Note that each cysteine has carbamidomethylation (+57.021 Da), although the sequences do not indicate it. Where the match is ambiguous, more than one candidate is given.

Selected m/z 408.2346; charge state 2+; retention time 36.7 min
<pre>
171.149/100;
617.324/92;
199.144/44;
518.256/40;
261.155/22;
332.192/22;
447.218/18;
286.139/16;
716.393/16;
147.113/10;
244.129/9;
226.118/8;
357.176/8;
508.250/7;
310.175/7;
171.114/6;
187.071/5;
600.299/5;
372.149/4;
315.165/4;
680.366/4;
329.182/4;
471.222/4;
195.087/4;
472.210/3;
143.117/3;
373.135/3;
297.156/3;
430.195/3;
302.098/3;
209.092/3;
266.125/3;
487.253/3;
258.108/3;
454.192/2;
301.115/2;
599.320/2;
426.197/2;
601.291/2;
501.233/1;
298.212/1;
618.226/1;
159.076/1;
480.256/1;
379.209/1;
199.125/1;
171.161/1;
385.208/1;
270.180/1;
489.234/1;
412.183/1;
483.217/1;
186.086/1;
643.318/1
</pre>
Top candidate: VVVADANK (99%)
Formula: C35H62N10O12
Theoretical neutral mass: 814.4549 Da
Precursor error: -0.3 ppm
Intensity explained: 85%
Source protein: FHA domain-containing protein (B9G79_14330, A0A1Z3NAZ7)
Residues: 427-434
Species: Bdellovibrio bacteriovorus
Residues the ladder does not order: none
Fragment annotation: 143.117 -> internal-VA-CO; 147.113 -> y1; 159.076 -> internal-AD-CO; 171.114 -> internal-VA; 171.149 -> a2; 186.086 -> internal-AN; 187.071 -> internal-AD; 199.144 -> b2; 244.129 -> y2-NH3; 258.108 -> internal-ADA; 261.155 -> y2; 270.180 -> internal-VVA; 286.139 -> internal-VAD; 298.212 -> b3; 301.115 -> internal-DAN; 315.165 -> y3-NH3; 332.192 -> y3; 357.176 -> internal-VADA; 372.149 -> internal-ADAN; 385.208 -> internal-VVAD; 430.195 -> y4-NH3; 447.218 -> y4; 501.233 -> y5-NH3; 518.256 -> y5; 600.299 -> y6-NH3; 617.324 -> y6; 716.393 -> y7

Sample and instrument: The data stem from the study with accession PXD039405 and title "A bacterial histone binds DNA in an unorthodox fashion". Peptides were generated by digestion with trypsin. Spectra were acquired by HCD fragmentation.